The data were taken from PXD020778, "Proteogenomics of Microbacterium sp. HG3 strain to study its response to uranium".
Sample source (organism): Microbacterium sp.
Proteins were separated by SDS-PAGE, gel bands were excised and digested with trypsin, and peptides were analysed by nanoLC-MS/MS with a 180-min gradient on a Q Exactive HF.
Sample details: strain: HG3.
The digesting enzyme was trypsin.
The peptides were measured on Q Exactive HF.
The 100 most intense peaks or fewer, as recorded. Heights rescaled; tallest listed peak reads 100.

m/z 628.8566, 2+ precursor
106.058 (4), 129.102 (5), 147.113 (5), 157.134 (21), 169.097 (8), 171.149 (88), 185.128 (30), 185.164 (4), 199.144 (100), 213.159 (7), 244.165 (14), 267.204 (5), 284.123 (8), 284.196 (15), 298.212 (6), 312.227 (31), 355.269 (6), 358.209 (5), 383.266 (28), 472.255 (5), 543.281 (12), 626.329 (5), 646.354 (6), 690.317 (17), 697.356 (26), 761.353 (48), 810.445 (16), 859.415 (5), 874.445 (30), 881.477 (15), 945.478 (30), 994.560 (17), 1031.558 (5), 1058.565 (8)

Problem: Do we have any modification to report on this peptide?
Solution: Yes, report oxidation on M7.

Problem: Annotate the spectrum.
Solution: y1-H2O at 129.102, y1 at 147.113, internal IA-CO at 157.134, a2 at 171.149, internal IA at 185.128, internal VI-CO at 185.164, b2 at 199.144, internal VI at 213.159, y2 at 244.165, internal VIA at 284.196, internal IAI at 298.212, b3 at 312.227, a4 at 355.269, y3 at 358.209, b4 at 383.266, y4 at 472.255, y5 at 543.281, y6-CH4SO at 626.329, y6 at 690.317, y7 at 761.353, y8-CH4SO at 810.445, y8 at 874.445, b9-H2O at 881.477, y9 at 945.478, y10 at 1058.565

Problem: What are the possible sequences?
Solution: VVIAIAM[Oxidation]ANNPK (very high)

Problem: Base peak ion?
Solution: The peak at m/z 199.144 is assigned to b2, which represents the first 2 residues (VV), charge 1+.